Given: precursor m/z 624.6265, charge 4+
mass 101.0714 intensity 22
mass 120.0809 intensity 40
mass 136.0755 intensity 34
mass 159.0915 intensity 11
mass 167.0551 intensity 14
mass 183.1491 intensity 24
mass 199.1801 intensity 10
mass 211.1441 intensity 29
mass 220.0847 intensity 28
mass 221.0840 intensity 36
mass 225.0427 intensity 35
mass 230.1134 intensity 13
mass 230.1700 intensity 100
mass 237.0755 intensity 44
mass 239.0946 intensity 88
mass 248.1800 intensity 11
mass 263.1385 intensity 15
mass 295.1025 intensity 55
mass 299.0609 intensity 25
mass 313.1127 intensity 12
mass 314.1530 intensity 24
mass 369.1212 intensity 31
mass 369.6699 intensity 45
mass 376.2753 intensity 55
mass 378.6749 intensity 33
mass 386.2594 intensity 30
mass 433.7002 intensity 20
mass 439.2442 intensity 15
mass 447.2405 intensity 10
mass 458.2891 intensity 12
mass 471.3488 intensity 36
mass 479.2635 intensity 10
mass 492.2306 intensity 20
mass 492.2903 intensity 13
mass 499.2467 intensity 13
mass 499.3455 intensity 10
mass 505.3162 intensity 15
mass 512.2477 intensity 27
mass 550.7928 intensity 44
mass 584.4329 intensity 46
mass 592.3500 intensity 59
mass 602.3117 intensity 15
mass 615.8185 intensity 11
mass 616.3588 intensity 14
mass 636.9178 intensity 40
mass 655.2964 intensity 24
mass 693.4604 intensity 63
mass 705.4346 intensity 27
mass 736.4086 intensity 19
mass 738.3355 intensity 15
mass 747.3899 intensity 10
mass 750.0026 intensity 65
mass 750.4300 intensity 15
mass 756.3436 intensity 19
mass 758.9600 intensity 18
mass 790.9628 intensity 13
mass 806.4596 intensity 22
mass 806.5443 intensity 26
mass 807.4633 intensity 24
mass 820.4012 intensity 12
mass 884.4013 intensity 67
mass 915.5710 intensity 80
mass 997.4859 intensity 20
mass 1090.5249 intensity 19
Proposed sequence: (tmt)-M(ox)DYTQILLK(tmt)PLISEK(tmt) [99%]
Modifications: a TMT 6/10/11-plex tag on the N-terminus, oxidation on M1, a TMT 6/10/11-plex tag on K9 and a TMT 6/10/11-plex tag on K15; Molecular formula: C106[13C]12H198N21[15N]3O31S; Calculated monoisotopic mass: 2494.4689 Da; Error: +3.2 ppm; Share of listed intensity explained: 45%; Protein's organism: Oceanidesulfovibrio marinus; Order taken from the database: M1-D2, P10-L11
Peak identities: 101.07 [imm. Q], 136.08 [imm. Y], 230.17 [whole tag], 376.28 [y1], 458.29 [y6^2], 492.23 [b2], 505.32 [y2], 584.43 [int. LLK(tmt)], 592.35 [y3], 636.92 [y7^2], 655.30 [b3], 693.46 [y8^2], 705.43 [y4], 738.34 [b4-H2O], 750.00 [y9^2], 756.34 [b4], 790.96 [b9^2], 806.54 [y10^2], 820.40 [b5-CH4SO], 884.40 [b5], 915.57 [y6], 997.49 [b6]

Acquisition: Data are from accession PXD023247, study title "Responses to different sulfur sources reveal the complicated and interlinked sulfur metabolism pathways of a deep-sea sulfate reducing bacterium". The sample analysed here came from Oceanidesulfovibrio marinus. The protein sample was treated with trypsin for digestion. Acquired on Q Exactive Plus with HCD.